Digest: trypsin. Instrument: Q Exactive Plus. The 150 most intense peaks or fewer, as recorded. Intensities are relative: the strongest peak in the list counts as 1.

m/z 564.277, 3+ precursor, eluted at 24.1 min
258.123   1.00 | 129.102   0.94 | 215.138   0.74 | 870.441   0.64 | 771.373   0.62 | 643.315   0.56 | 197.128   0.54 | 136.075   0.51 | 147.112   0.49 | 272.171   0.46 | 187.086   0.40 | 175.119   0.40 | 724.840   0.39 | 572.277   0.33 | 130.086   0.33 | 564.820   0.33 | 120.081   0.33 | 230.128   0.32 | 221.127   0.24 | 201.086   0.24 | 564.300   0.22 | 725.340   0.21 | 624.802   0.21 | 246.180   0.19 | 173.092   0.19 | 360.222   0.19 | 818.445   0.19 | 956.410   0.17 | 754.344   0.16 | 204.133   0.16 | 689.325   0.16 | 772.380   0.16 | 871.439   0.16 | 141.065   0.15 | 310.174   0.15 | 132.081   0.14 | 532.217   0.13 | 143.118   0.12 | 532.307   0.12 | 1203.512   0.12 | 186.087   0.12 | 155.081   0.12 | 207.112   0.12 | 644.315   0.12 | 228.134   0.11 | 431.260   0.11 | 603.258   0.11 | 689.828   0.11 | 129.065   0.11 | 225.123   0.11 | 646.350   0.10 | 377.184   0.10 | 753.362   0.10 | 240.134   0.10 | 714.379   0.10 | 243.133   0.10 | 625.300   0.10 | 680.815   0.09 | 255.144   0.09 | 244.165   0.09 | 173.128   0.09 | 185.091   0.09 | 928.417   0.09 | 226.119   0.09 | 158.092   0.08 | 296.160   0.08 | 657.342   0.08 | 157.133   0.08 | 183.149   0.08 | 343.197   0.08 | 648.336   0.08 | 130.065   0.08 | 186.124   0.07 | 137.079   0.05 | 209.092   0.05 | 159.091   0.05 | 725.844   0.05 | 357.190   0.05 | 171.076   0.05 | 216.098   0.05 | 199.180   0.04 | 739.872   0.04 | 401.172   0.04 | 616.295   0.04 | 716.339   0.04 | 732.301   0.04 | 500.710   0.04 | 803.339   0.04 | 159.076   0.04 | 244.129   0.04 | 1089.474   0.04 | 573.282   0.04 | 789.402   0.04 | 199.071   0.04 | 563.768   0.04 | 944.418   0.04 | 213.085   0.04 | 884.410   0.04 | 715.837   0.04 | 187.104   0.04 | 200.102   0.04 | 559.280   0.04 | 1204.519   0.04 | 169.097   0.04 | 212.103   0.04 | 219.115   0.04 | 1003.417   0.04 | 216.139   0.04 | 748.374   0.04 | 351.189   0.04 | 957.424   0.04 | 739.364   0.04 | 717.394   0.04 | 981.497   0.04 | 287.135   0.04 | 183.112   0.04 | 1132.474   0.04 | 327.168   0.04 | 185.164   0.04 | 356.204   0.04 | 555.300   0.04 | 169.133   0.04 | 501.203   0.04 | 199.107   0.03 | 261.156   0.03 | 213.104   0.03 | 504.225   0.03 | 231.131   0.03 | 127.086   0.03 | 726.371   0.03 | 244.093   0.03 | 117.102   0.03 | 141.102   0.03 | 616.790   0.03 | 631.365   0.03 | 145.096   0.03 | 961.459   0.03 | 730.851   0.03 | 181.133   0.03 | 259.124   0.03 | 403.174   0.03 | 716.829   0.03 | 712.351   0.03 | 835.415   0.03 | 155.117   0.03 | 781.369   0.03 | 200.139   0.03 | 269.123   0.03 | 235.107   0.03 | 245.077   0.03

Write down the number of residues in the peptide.
15 residues long.

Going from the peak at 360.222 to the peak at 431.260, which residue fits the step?
The separation is 71.038, consistent with alanine (A) at residue mass 71.037.

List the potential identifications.
ELAEMRDEANTANVK
How sure: very likely, 90%

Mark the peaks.
y1 +K 147.112; y2 +V 246.180; y3 +N 360.222; y4 +A 431.260; y5 +T 532.307; y6 +N 646.350; y9 +DEA 961.459; y10²⁺ +R 559.280; y11²⁺ +M 624.802; y12²⁺ +E 689.325; y13²⁺ +A 724.840; b2 +EL 243.133; y1-H2O 129.102; y1-NH3 130.086; y3-NH3 343.197; y12-NH3²⁺ 680.815; y13-H2O²⁺ 715.837; b2-H2O 225.123; b3-H2O 296.160; b8-H2O 956.410; a2 215.138; ANT-H2O internal 269.123; ANT internal 287.135; MRD internal 403.174; EMRD internal 532.217; a2 isotope 216.139; y11²⁺ isotope 625.300; y12²⁺ isotope 689.828; y13-H2O²⁺ isotope 716.339; y13²⁺ isotope 725.340; y13²⁺ 2nd isotope 725.844

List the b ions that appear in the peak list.
b2.

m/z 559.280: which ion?
It is y10²⁺ at m/z 559.280: the last 10 residues (RDEANTANVK), charge 2+.

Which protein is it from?
Uncharacterized protein (PTTT1_LOCUS47237, A0A8J9TLQ0), residues 18 to 32.